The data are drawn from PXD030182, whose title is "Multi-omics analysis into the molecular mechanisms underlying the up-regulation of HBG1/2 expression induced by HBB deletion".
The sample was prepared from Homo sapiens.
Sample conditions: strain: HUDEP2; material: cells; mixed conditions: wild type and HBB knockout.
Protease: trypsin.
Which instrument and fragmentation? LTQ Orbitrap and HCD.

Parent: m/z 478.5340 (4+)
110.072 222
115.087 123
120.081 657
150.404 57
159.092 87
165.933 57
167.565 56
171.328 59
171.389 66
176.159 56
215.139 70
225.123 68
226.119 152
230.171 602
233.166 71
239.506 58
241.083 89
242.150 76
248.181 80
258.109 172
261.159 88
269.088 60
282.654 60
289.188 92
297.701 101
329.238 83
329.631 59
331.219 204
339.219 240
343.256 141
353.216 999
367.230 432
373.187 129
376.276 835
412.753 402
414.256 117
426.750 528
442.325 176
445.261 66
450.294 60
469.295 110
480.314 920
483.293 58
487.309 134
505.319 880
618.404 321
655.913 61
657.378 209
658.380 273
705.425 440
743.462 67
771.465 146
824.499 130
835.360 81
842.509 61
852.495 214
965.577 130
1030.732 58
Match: [+229.1629]-HIPQFLQEALEK[+229.1629], probability 99%
Mods: a TMT 6/10/11-plex tag on the N-terminus and a TMT 6/10/11-plex tag on K12
Mass error: +2.0 ppm
Explained intensity: 69%
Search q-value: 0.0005
Order taken from the database: Q7-A9
Peak identities: imm(H) (110.07), imm(F) (120.08), int(PQ) (226.12), intact tag (230.17), int(FL-CO) (233.17), int(LQ) (242.15), int(QE) (258.11), int(FL) (261.16), b3++ (289.19), b4++ (353.22), b1 (367.23), int(PQF) (373.19), y1 (376.28), b5++ (426.75), b2 (480.31), b6++ (483.29), y2-H2O (487.31), y2 (505.32), y3 (618.40), b4 (705.43), a5 (824.50), b5 (852.50), b6 (965.58)